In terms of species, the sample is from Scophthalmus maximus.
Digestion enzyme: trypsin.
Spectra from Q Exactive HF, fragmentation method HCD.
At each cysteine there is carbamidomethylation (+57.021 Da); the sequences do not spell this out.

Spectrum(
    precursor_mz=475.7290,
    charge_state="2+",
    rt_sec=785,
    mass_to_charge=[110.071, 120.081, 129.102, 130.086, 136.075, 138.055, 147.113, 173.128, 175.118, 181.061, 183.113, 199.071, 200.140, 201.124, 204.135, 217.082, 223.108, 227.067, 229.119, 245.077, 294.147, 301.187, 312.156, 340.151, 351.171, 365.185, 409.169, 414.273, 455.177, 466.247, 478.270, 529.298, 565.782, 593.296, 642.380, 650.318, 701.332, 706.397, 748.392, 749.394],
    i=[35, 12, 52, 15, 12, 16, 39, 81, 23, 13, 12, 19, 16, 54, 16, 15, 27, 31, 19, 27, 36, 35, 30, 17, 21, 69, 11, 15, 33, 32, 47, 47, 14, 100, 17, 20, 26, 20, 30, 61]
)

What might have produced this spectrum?
EDIDIAM[Oxidation]K (confidence 0.99)

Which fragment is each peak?
| m/z | ion |
|---|---|
| 593.296 | y5 |
| 365.185 | y3 |
| 129.102 | y1-H2O |
| 529.298 | y5-CH4SO |
| 478.270 | y4 |
| 147.113 | y1 |
| 294.147 | y2 |
| 301.187 | y3-CH4SO |
| 455.177 | b4-H2O |
| 227.067 | b2-H2O |
| 245.077 | b2 |
| 642.380 | y6-CH4SO |
| 340.151 | b3-H2O |
| 130.086 | y1-NH3 |
| 217.082 | a2 |
| 414.273 | y4-CH4SO |